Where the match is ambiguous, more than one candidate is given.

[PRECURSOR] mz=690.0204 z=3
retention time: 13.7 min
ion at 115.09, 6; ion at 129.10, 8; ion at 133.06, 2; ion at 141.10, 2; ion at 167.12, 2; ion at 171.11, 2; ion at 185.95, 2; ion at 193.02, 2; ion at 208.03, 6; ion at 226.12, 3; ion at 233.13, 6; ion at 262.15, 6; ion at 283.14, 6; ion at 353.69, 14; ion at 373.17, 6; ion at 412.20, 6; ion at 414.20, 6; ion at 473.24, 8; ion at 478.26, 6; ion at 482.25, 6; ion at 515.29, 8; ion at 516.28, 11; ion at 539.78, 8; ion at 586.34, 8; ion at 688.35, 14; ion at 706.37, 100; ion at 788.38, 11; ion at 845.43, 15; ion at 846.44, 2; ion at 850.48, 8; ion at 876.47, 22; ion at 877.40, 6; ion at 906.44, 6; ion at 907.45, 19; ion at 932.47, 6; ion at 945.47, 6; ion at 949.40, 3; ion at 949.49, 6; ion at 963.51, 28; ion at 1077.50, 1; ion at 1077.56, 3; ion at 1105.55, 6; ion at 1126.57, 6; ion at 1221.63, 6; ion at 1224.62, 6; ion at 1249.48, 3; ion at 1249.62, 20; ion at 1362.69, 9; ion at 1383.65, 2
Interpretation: KPVNFVC[Carbamidomethyl]PYSGIPTHHSK (0.90)
Modifications: carbamidomethylation on C7
Theoretical neutral mass: 2067.0360 Da
Mass error: +1.6 ppm
Explained intensity: 57%
Cleavages seen: 8 of 17
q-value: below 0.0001
Order taken from the database: K1-F5, P13-K18
Labelled peaks:
ion at 115.09, 6 unknown; ion at 129.10, 8 unknown; ion at 133.06, 2 unknown; ion at 141.10, 2 unknown; ion at 167.12, 2 unknown; ion at 171.11, 2 int. GI; ion at 185.95, 2 unknown; ion at 193.02, 2 unknown; ion at 208.03, 6 unknown; ion at 226.12, 3 unknown; ion at 233.13, 6 unknown; ion at 262.15, 6 unknown; ion at 283.14, 6 unknown; ion at 353.69, 14 y6²⁺; ion at 373.17, 6 unknown; ion at 412.20, 6 unknown; ion at 414.20, 6 unknown; ion at 473.24, 8 unknown; ion at 478.26, 6 unknown; ion at 482.25, 6 y9²⁺; ion at 515.29, 8 unknown; ion at 516.28, 11 unknown; ion at 539.78, 8 unknown; ion at 586.34, 8 b5; ion at 688.35, 14 y6-H2O; ion at 706.37, 100 y6; ion at 788.38, 11 unknown; ion at 845.43, 15 b7; ion at 846.44, 2 unknown; ion at 850.48, 8 unknown; ion at 876.47, 22 y8; ion at 877.40, 6 unknown; ion at 906.44, 6 unknown; ion at 907.45, 19 unknown; ion at 932.47, 6 unknown; ion at 945.47, 6 unknown; ion at 949.40, 3 unknown; ion at 949.49, 6 unknown; ion at 963.51, 28 y9; ion at 1077.50, 1 unknown; ion at 1077.56, 3 a9; ion at 1105.55, 6 b9; ion at 1126.57, 6 y10; ion at 1221.63, 6 unknown; ion at 1224.62, 6 unknown; ion at 1249.48, 3 unknown; ion at 1249.62, 20 b11; ion at 1362.69, 9 b12; ion at 1383.65, 2 y12

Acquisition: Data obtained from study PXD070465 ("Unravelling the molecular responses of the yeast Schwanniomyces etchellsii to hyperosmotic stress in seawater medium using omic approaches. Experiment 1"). Proteolytic enzyme: trypsin. Measurements were performed with TripleTOF 6600+ as the instrument.